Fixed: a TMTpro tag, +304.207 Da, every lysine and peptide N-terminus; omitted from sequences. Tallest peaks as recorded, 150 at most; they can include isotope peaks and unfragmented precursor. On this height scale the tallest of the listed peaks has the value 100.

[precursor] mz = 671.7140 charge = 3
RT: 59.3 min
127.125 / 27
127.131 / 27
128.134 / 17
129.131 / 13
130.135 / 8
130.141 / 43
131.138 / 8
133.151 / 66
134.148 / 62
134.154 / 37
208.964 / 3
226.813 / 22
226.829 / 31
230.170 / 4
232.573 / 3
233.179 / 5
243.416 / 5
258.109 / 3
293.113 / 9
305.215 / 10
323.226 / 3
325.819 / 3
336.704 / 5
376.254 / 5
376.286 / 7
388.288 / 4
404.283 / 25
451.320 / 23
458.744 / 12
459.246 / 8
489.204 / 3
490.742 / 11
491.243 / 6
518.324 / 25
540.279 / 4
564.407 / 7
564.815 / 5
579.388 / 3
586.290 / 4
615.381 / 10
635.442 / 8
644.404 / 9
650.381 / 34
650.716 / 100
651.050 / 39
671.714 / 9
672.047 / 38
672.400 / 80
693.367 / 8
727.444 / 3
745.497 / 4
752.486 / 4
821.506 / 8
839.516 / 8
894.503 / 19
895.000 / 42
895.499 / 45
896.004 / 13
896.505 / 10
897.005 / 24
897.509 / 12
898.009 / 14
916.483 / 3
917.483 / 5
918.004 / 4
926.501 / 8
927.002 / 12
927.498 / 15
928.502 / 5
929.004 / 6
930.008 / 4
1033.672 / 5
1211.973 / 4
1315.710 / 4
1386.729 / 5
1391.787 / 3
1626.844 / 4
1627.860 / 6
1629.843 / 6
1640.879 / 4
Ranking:
* M[+15.9949]QREDVLGEALK - 90%
Formula: C74[13C]14H151N19[15N]4O27S | Calculated mass: 2012.1222 Da | Mass error: -1.0 ppm | Share of listed intensity explained: 36% | Bond coverage: 6 of 11 | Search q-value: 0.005 | Order not shown by the fragments: M1-D5, G8-E9
Annotated peaks: reporter (127.125); reporter (127.131); reporter (128.134); reporter (129.131); reporter (130.135); reporter (130.141); reporter (131.138); reporter (133.151); reporter (134.148); reporter (134.154); tag ion (305.215); y1 (451.320); b5++ (490.742); b5++ M+1 (491.243); b6++ (540.279); y2 (564.407); y3 (635.442); parent-CH4SO+++ (650.381); parent+++ (671.714); y5 (821.506); b5-CH4SO (916.483); y7 (1033.672)

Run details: The proteins underwent trypsin digestion. The measurements were made on Orbitrap Fusion Lumos.